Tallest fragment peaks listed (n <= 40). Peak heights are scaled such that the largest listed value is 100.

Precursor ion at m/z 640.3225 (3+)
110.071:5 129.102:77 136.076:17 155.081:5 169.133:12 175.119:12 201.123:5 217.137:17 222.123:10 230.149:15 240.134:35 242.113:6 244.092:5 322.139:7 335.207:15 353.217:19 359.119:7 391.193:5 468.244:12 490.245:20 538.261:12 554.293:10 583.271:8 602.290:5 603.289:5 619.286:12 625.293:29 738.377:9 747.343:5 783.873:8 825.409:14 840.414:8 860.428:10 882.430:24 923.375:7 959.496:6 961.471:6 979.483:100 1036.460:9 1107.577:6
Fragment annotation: 175.119 (y1 +R), 391.193 (y3 +SE), 538.261 (y4 +F), 625.293 (y5 +S), 738.377 (y6 +L), 825.409 (y7 +S), 882.430 (y8 +G), 979.483 (y9 +P), 490.245 (y9++), 1107.577 (y10 +K), 554.293 (y10++), 783.873 (y14++), 840.414 (y15++ +L), 240.134 (b2 +(-17.03)-QK), 353.217 (b3 +L), 468.244 (b4 +D), 583.271 (b5 +D), 961.471 (y9-H2O), 222.123 (b2-H2O), 335.207 (b3-H2O), 155.081 (internal-PG), 201.123 (internal-SL), 230.149 (internal-TK), 242.113 (internal-PGS), 244.092 (internal-DQ), 322.139 (internal-SFS), 359.119 (internal-DDQ)
Putative peptide: (-17.03)-QKLDDQTKPGSLSFSER
P(correct): 99%
Modifications: cyclisation to pyroglutamate on the N-terminus
Theoretical neutral mass: 1917.9432 Da
Mass error: +1.3 ppm
Bonds covered: 13 of 16
Protein: Runt-related transcription factor 1 (RUNX1, Q01196)
Protein positions: 181-197
Protein's organism: Homo sapiens
Order taken from the database: Q1-K2, Q6-T7, S15-E16

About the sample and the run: The sample originates from Homo sapiens. Conditions of this sample: clinical group: histologically normal; time: adult; material: CD8+ T cells; extract: basic reversed-phase peptide fractionation; method: basic reversed-phase fractionation, LTQ Orbitrap Elite; fraction: 02. Enzyme: trypsin. The peptide ions were fragmented by HCD.